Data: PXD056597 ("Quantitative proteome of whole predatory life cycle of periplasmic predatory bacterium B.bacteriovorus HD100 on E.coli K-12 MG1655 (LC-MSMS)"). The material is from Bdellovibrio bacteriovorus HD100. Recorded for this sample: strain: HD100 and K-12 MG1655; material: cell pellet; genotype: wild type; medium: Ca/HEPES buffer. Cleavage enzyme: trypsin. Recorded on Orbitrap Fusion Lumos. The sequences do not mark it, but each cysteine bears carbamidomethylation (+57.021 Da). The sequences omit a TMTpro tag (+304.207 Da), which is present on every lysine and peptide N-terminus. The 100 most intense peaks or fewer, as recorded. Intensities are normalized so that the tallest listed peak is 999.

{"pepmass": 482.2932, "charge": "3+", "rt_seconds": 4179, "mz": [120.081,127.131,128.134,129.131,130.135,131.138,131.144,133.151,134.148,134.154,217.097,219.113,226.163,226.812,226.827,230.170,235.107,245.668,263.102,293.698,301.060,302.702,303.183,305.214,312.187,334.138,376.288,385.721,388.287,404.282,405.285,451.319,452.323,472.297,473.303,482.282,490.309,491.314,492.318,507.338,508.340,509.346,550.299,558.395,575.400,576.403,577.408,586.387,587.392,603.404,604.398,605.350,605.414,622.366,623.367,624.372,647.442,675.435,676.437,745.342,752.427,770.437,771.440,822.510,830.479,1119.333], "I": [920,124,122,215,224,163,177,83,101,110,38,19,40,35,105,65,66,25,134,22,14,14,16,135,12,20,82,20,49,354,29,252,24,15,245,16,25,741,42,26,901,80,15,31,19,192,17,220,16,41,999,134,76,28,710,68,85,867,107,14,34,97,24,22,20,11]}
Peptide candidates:
1. VSLAFDGK | 0.99
Precursor mass error: -0.3 ppm; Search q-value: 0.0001; Species: Bdellovibrio bacteriovorus; Observed mass: 1443.858 Da
Explained peaks: y1 451.319, y1 2+ 226.163, y2 508.340, y3 623.367, y3 2+ 312.187, y4 770.437, y4 2+ 385.721, b1 404.282, b2 491.314, b3 604.398, b4 675.435, b5 822.510, y3-H2O 2+ 303.183, y4-H2O 752.427, b2-H2O 473.303, b3-H2O 586.387, a1 376.288, a3 576.403, a4 647.442, internal AF 219.113, internal FD-CO 235.107, internal FD 263.102, internal AFD 334.138, imm(F) 120.081, cleaved tag 305.214, reporter 127.131, reporter 128.134, reporter 129.131, reporter 130.135, reporter 131.138, reporter 131.144, reporter 133.151, reporter 134.148, reporter 134.154, b1 13C 405.285, y1 13C 452.323, b2 13C 492.318, y2 13C 509.346, a3 13C 577.408, b3-H2O 13C 587.392, y3 13C 624.372, b4 13C 676.437, y4 13C 771.440